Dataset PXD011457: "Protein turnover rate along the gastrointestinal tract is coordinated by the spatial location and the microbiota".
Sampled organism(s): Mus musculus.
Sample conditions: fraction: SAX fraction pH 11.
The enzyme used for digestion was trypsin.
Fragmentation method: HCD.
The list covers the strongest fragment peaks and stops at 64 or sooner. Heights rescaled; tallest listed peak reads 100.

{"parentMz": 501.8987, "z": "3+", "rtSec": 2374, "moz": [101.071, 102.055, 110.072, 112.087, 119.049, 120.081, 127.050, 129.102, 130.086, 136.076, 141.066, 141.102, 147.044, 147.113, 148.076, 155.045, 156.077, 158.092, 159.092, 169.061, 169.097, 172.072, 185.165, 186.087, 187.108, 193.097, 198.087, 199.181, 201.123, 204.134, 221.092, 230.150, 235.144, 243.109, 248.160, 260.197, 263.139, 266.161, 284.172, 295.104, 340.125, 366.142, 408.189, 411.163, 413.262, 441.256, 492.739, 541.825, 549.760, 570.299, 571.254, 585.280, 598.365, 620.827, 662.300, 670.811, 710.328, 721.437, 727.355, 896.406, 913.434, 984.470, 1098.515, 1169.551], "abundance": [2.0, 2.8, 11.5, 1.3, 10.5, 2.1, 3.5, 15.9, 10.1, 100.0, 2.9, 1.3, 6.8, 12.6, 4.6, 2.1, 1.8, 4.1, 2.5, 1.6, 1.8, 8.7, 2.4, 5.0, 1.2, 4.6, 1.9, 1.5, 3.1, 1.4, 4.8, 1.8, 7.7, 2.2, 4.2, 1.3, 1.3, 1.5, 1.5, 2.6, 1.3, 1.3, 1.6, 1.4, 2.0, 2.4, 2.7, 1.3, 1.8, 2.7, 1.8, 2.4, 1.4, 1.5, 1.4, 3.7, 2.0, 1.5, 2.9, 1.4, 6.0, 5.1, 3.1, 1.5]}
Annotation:
immonium R-NH3	112.087
y1-H2O	129.102
y1-NH3	130.086
immonium Y	136.076
y1	147.113
NA-CO internal	158.092
immonium W	159.092
GN internal	172.072
NA internal	186.087
a2	193.097
b2	221.092
y2-H2O	230.150
GNA internal	243.109
y2	248.160
y3	408.189
y7++	492.739
y8++	549.760
y4	571.254
y9++	585.280
y11-NH3++	662.300
y11++	670.811
y5-NH3	710.328
y5	727.355
y6-NH3	896.406
y6	913.434
y7	984.470
y8	1098.515
y9	1169.551
Shortlist:
  YGNANAWRYC(cam)TK - firm
Mods: carbamidomethylation on C10; Chemical formula: C66H94N20O19S; Calculated mass: 1502.6725 Da; Mass error: +1.2 ppm; Explained intensity: 68%; Bonds covered: 11 of 11; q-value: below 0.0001; Taxon: Mus musculus; Precursor neutral mass: 1502.674 Da